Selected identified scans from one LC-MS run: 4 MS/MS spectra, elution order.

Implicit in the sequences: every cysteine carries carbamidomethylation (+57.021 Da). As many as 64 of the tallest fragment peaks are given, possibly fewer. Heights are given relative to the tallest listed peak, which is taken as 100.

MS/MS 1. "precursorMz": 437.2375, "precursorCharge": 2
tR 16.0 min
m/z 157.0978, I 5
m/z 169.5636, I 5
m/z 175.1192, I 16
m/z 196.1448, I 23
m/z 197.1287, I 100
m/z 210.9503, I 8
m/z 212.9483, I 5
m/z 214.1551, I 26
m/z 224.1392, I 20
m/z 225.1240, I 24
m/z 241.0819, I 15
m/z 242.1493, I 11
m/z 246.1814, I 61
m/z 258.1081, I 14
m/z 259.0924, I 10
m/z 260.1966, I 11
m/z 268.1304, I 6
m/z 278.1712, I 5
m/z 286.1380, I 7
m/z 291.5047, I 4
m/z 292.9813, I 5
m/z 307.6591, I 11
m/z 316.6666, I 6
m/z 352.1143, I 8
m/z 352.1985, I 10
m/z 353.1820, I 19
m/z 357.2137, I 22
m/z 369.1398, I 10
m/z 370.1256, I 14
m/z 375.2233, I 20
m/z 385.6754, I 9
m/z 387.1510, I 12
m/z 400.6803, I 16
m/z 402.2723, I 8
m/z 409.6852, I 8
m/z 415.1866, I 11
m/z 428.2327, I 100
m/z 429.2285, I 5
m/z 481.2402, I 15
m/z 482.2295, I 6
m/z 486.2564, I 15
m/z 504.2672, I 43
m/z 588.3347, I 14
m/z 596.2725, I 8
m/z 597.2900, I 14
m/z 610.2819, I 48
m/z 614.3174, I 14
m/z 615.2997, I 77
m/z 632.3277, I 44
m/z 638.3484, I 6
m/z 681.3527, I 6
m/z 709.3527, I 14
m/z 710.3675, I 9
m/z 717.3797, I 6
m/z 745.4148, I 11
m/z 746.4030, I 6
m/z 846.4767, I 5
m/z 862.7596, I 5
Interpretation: QLQEEVK (confidence 0.99)
Matched intensity: 66%
Species: Aquifex aeolicus
Observed mass: 872.460 Da
Residues the ladder does not order: V6-K7
Ions assigned:
m/z 157.0978, I 5, ann ?
m/z 169.5636, I 5, ann ?
m/z 175.1192, I 16, ann ?
m/z 196.1448, I 23, ann ?
m/z 197.1287, I 100, ann ?
m/z 210.9503, I 8, ann ?
m/z 212.9483, I 5, ann ?
m/z 214.1551, I 26, ann a2
m/z 224.1392, I 20, ann b2-H2O
m/z 225.1240, I 24, ann b2-NH3
m/z 241.0819, I 15, ann EE-H2O internal
m/z 242.1493, I 11, ann b2
m/z 246.1814, I 61, ann y2
m/z 258.1081, I 14, ann QE internal
m/z 259.0924, I 10, ann EE internal
m/z 260.1966, I 11, ann ?
m/z 268.1304, I 6, ann ?
m/z 278.1712, I 5, ann ?
m/z 286.1380, I 7, ann ?
m/z 291.5047, I 4, ann ?
m/z 292.9813, I 5, ann ?
m/z 307.6591, I 11, ann y5-H2O 2+
m/z 316.6666, I 6, ann y5 2+
m/z 352.1143, I 8, ann ?
m/z 352.1985, I 10, ann b3-H2O
m/z 353.1820, I 19, ann b3-NH3
m/z 357.2137, I 22, ann y3-H2O
m/z 369.1398, I 10, ann QEE-H2O internal
m/z 370.1256, I 14, ann ?
m/z 375.2233, I 20, ann y3
m/z 385.6754, I 9, ann ?
m/z 387.1510, I 12, ann QEE internal
m/z 400.6803, I 16, ann ?
m/z 402.2723, I 8, ann ?
m/z 409.6852, I 8, ann ?
m/z 415.1866, I 11, ann ?
m/z 428.2327, I 100, ann p-H2O 2+
m/z 429.2285, I 5, ann ?
m/z 481.2402, I 15, ann b4-H2O
m/z 482.2295, I 6, ann b4-NH3
m/z 486.2564, I 15, ann y4-H2O
m/z 504.2672, I 43, ann y4
m/z 588.3347, I 14, ann ?
m/z 596.2725, I 8, ann ?
m/z 597.2900, I 14, ann ?
m/z 610.2819, I 48, ann b5-H2O
m/z 614.3174, I 14, ann y5-H2O
m/z 615.2997, I 77, ann y5-NH3
m/z 632.3277, I 44, ann y5
m/z 638.3484, I 6, ann ?
m/z 681.3527, I 6, ann ?
m/z 709.3527, I 14, ann b6-H2O
m/z 710.3675, I 9, ann ?
m/z 717.3797, I 6, ann ?
m/z 745.4148, I 11, ann y6
m/z 746.4030, I 6, ann ?
m/z 846.4767, I 5, ann ?
m/z 862.7596, I 5, ann ?

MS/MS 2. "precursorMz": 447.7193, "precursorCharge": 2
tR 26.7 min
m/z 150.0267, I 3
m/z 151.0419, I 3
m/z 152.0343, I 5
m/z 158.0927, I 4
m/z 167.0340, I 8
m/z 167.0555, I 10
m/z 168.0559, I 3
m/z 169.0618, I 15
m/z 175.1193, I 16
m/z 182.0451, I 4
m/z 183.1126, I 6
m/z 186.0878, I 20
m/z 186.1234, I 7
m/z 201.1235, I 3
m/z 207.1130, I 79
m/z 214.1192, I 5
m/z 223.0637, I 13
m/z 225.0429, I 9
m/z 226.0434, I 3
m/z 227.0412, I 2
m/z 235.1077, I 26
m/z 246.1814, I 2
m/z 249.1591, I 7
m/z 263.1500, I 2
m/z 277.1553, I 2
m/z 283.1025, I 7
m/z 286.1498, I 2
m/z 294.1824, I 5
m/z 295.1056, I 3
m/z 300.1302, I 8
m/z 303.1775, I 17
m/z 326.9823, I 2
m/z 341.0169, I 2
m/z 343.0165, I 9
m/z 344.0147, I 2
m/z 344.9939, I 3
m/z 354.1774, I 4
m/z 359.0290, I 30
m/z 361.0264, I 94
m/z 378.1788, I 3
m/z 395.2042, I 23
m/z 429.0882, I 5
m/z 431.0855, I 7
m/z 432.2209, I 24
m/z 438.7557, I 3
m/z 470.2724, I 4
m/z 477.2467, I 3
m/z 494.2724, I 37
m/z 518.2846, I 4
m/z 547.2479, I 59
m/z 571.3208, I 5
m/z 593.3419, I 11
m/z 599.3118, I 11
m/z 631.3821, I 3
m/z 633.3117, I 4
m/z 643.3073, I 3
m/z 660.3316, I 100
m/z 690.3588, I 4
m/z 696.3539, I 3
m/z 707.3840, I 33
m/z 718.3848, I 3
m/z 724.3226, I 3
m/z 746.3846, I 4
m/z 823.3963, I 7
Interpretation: AYLDEQR (confidence 0.99)
Matched intensity: 43%
Species: Aquifex aeolicus
Observed mass: 893.424 Da
Residues the ladder does not order: none
Ions assigned:
m/z 150.0267, I 3, ann ?
m/z 151.0419, I 3, ann ?
m/z 152.0343, I 5, ann ?
m/z 158.0927, I 4, ann y1-NH3
m/z 167.0340, I 8, ann ?
m/z 167.0555, I 10, ann ?
m/z 168.0559, I 3, ann ?
m/z 169.0618, I 15, ann ?
m/z 175.1193, I 16, ann y1
m/z 182.0451, I 4, ann ?
m/z 183.1126, I 6, ann ?
m/z 186.0878, I 20, ann ?
m/z 186.1234, I 7, ann ?
m/z 201.1235, I 3, ann ?
m/z 207.1130, I 79, ann a2
m/z 214.1192, I 5, ann ?
m/z 223.0637, I 13, ann ?
m/z 225.0429, I 9, ann ?
m/z 226.0434, I 3, ann ?
m/z 227.0412, I 2, ann ?
m/z 235.1077, I 26, ann b2
m/z 246.1814, I 2, ann ?
m/z 249.1591, I 7, ann YL-CO internal
m/z 263.1500, I 2, ann ?
m/z 277.1553, I 2, ann YL internal
m/z 283.1025, I 7, ann ?
m/z 286.1498, I 2, ann y2-NH3
m/z 294.1824, I 5, ann ?
m/z 295.1056, I 3, ann ?
m/z 300.1302, I 8, ann ?
m/z 303.1775, I 17, ann y2
m/z 326.9823, I 2, ann ?
m/z 341.0169, I 2, ann ?
m/z 343.0165, I 9, ann ?
m/z 344.0147, I 2, ann ?
m/z 344.9939, I 3, ann ?
m/z 354.1774, I 4, ann ?
m/z 359.0290, I 30, ann ?
m/z 361.0264, I 94, ann ?
m/z 378.1788, I 3, ann ?
m/z 395.2042, I 23, ann ?
m/z 429.0882, I 5, ann ?
m/z 431.0855, I 7, ann ?
m/z 432.2209, I 24, ann y3
m/z 438.7557, I 3, ann ?
m/z 470.2724, I 4, ann ?
m/z 477.2467, I 3, ann ?
m/z 494.2724, I 37, ann ?
m/z 518.2846, I 4, ann ?
m/z 547.2479, I 59, ann y4
m/z 571.3208, I 5, ann ?
m/z 593.3419, I 11, ann ?
m/z 599.3118, I 11, ann ?
m/z 631.3821, I 3, ann ?
m/z 633.3117, I 4, ann ?
m/z 643.3073, I 3, ann y5-NH3
m/z 660.3316, I 100, ann y5
m/z 690.3588, I 4, ann ?
m/z 696.3539, I 3, ann ?
m/z 707.3840, I 33, ann ?
m/z 718.3848, I 3, ann ?
m/z 724.3226, I 3, ann ?
m/z 746.3846, I 4, ann ?
m/z 823.3963, I 7, ann y6
Further peaks fit a co-eluting peptide: GQNVVGYR [z=2] - b2 186.0878, b3 300.1302, y3 395.2042, y4 494.2724, y5 593.3419, y6 707.3840

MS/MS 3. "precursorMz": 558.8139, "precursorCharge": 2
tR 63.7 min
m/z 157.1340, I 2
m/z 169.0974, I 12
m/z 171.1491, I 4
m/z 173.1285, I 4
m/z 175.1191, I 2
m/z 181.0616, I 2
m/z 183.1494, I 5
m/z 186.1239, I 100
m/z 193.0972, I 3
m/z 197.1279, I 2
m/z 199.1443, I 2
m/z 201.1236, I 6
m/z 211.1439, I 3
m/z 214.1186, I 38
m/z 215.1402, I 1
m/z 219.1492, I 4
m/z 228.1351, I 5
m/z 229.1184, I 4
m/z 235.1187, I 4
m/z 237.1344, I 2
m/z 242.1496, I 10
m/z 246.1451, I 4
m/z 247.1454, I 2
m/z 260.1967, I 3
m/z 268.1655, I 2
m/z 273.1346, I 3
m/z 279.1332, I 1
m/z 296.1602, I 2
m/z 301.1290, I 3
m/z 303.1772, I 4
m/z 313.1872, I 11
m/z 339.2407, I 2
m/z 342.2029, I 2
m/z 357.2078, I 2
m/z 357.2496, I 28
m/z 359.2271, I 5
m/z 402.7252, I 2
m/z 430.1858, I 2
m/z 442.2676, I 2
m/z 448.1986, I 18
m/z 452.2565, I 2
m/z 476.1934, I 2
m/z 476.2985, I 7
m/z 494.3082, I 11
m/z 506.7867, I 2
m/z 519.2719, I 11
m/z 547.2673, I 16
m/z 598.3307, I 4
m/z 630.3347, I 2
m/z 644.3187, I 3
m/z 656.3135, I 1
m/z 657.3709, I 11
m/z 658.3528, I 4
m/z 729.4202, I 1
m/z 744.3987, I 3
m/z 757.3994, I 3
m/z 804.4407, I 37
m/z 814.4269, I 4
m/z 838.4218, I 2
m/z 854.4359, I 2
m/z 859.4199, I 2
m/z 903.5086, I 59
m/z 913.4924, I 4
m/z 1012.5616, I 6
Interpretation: NVVFYHPIK (confidence 0.99)
Matched intensity: 74%
Species: Aquifex aeolicus
Observed mass: 1115.613 Da
Residues the ladder does not order: N1-V2, I8-K9
Ions assigned:
m/z 157.1340, I 2, ann ?
m/z 169.0974, I 12, ann ?
m/z 171.1491, I 4, ann VV-CO internal
m/z 173.1285, I 4, ann ?
m/z 175.1191, I 2, ann ?
m/z 181.0616, I 2, ann ?
m/z 183.1494, I 5, ann PI-CO internal
m/z 186.1239, I 100, ann a2
m/z 193.0972, I 3, ann ?
m/z 197.1279, I 2, ann ?
m/z 199.1443, I 2, ann VV internal
m/z 201.1236, I 6, ann ?
m/z 211.1439, I 3, ann PI internal
m/z 214.1186, I 38, ann b2
m/z 215.1402, I 1, ann ?
m/z 219.1492, I 4, ann VF-CO internal
m/z 228.1351, I 5, ann ?
m/z 229.1184, I 4, ann ?
m/z 235.1187, I 4, ann HP internal
m/z 237.1344, I 2, ann ?
m/z 242.1496, I 10, ann ?
m/z 246.1451, I 4, ann ?
m/z 247.1454, I 2, ann VF internal
m/z 260.1967, I 3, ann y2
m/z 268.1655, I 2, ann ?
m/z 273.1346, I 3, ann YH-CO internal
m/z 279.1332, I 1, ann ?
m/z 296.1602, I 2, ann b3-NH3
m/z 301.1290, I 3, ann YH internal
m/z 303.1772, I 4, ann ?
m/z 313.1872, I 11, ann b3
m/z 339.2407, I 2, ann y3-H2O
m/z 342.2029, I 2, ann ?
m/z 357.2078, I 2, ann ?
m/z 357.2496, I 28, ann y3
m/z 359.2271, I 5, ann ?
m/z 402.7252, I 2, ann y6 2+
m/z 430.1858, I 2, ann ?
m/z 442.2676, I 2, ann ?
m/z 448.1986, I 18, ann FYH internal
m/z 452.2565, I 2, ann y7 2+
m/z 476.1934, I 2, ann ?
m/z 476.2985, I 7, ann y4-H2O
m/z 494.3082, I 11, ann y4
m/z 506.7867, I 2, ann ?
m/z 519.2719, I 11, ann ?
m/z 547.2673, I 16, ann VFYH internal
m/z 598.3307, I 4, ann ?
m/z 630.3347, I 2, ann ?
m/z 644.3187, I 3, ann ?
m/z 656.3135, I 1, ann ?
m/z 657.3709, I 11, ann y5
m/z 658.3528, I 4, ann ?
m/z 729.4202, I 1, ann ?
m/z 744.3987, I 3, ann ?
m/z 757.3994, I 3, ann ?
m/z 804.4407, I 37, ann y6
m/z 814.4269, I 4, ann ?
m/z 838.4218, I 2, ann ?
m/z 854.4359, I 2, ann ?
m/z 859.4199, I 2, ann ?
m/z 903.5086, I 59, ann y7
m/z 913.4924, I 4, ann ?
m/z 1012.5616, I 6, ann ?

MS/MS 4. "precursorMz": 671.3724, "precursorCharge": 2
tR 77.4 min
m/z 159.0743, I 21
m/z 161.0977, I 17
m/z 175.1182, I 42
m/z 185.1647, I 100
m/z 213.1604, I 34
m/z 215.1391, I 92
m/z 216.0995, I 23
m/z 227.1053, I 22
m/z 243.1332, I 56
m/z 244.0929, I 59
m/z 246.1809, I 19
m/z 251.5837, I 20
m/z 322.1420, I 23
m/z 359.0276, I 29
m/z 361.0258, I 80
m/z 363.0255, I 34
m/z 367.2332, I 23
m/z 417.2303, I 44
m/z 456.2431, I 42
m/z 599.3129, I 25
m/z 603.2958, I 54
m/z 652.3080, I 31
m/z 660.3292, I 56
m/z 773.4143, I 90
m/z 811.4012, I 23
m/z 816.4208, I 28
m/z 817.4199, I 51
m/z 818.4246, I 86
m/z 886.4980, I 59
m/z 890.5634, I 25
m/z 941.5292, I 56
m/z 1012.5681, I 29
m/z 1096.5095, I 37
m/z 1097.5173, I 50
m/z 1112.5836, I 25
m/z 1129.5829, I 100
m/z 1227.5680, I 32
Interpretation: IVNELINNGEVK (confidence 0.90)
Matched intensity: 30%
Species: Aquifex aeolicus
Observed mass: 1340.730 Da
Residues the ladder does not order: I1-V2, N3-E4, N7-E10, V11-K12
Ions assigned:
m/z 159.0743, I 21, ann ?
m/z 161.0977, I 17, ann ?
m/z 175.1182, I 42, ann ?
m/z 185.1647, I 100, ann a2
m/z 213.1604, I 34, ann b2
m/z 215.1391, I 92, ann ?
m/z 216.0995, I 23, ann ?
m/z 227.1053, I 22, ann ?
m/z 243.1332, I 56, ann ?
m/z 244.0929, I 59, ann ?
m/z 246.1809, I 19, ann y2
m/z 251.5837, I 20, ann ?
m/z 322.1420, I 23, ann ?
m/z 359.0276, I 29, ann ?
m/z 361.0258, I 80, ann ?
m/z 363.0255, I 34, ann ?
m/z 367.2332, I 23, ann ?
m/z 417.2303, I 44, ann ?
m/z 456.2431, I 42, ann b4
m/z 599.3129, I 25, ann ?
m/z 603.2958, I 54, ann ?
m/z 652.3080, I 31, ann ?
m/z 660.3292, I 56, ann y6
m/z 773.4143, I 90, ann y7
m/z 811.4012, I 23, ann ?
m/z 816.4208, I 28, ann ?
m/z 817.4199, I 51, ann ?
m/z 818.4246, I 86, ann ?
m/z 886.4980, I 59, ann y8
m/z 890.5634, I 25, ann ?
m/z 941.5292, I 56, ann ?
m/z 1012.5681, I 29, ann ?
m/z 1096.5095, I 37, ann ?
m/z 1097.5173, I 50, ann ?
m/z 1112.5836, I 25, ann ?
m/z 1129.5829, I 100, ann y10
m/z 1227.5680, I 32, ann ?

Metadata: Taxon: Aquifex aeolicus. The sample: strain: VF5; material: cells; medium: SME mineral medium with thiosulfate under H2/CO2; time: late exponential phase; extract: total protein extract (5% SDS), S-Trap digestion. Protease: trypsin. For these measurements the instrument was Q Exactive and fragmentation was done by HCD.